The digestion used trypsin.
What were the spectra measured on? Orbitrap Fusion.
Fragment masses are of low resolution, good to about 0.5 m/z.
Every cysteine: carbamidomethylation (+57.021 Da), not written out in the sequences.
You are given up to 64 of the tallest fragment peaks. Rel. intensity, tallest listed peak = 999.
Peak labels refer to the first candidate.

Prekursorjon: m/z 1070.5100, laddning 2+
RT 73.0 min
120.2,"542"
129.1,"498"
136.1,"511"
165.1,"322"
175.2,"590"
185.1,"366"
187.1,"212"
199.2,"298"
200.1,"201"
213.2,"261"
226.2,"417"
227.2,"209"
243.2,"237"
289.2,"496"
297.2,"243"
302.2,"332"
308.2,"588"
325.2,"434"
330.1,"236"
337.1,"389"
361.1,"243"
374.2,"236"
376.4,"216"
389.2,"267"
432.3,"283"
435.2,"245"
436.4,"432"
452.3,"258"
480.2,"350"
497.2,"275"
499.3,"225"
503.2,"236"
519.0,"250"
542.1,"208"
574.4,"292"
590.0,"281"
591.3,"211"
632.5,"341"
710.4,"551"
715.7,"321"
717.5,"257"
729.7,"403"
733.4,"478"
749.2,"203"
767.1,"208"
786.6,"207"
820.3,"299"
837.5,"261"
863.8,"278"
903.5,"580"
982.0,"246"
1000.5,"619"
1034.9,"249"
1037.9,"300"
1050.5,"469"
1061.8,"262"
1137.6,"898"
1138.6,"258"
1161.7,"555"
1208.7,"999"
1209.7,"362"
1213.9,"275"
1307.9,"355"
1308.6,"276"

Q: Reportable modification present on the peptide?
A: Negative.

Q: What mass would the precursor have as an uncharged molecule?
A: The value is 2139.005 Da, the product of (m/z − 1.00728) and 2.

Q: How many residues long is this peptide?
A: Its length is 19 residues.

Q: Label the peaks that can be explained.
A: 1208.7 y_11, 1137.6 y_10, 175.2 y_1, 903.5 y_8, 120.2 imm(F), 733.4 y_6, 1050.5 y_9, 1209.7 y_11 iso1, 1307.9 y_12, 480.2 b_4, 632.5 y_5, 302.2 b_3-H2O, 1061.8 precursor-H2O(2+), 452.3 a_4, 1138.6 y_10 iso1, 374.2 y_3, 503.2 y_4, 591.3 b_5-NH3, 767.1 y_14(2+)

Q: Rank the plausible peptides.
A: ATFCQPQVASFGLTEEQAR - high

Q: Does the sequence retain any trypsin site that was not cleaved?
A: No.